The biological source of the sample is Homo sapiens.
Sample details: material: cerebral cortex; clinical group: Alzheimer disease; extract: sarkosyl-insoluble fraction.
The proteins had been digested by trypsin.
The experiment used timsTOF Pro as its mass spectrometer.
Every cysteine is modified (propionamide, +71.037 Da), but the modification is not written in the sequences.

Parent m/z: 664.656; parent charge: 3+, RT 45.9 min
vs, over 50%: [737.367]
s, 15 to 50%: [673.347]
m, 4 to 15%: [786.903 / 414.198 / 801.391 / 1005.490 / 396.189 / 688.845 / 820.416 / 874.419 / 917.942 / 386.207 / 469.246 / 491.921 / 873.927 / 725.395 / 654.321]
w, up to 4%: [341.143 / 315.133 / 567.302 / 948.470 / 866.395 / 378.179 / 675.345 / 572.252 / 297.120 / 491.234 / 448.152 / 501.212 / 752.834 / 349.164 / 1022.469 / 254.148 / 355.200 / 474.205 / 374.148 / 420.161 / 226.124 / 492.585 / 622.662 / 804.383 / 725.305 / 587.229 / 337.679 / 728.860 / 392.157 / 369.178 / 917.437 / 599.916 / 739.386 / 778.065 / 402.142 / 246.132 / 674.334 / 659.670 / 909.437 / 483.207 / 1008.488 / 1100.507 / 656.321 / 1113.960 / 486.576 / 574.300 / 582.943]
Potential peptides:
1) SASCVPGADKGQFPNLCR	firm, 99%
PTMs: only the fixed ones
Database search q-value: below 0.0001
Taxon: Homo sapiens
Observed mass: 1990.946 Da
Peptide ends: one end was not made by the enzyme
Order taken from the database: S1-A2, G7-D9, P14-L16
Assignments: int VPG = 254.148; y2 = 349.164; b4-18 = 402.142; b4 = 420.161; b5-18 = 501.212; y9^2 = 567.302; y5-17 = 656.321; y5 = 673.347; y12^2 = 688.845; y13-17^2 = 728.860; y13^2 = 737.367; y14^2 = 786.903; y6 = 820.416; y15^2 = 873.927; b17^2 = 909.437; y16^2 = 917.437; y7 = 948.470; y8 = 1005.490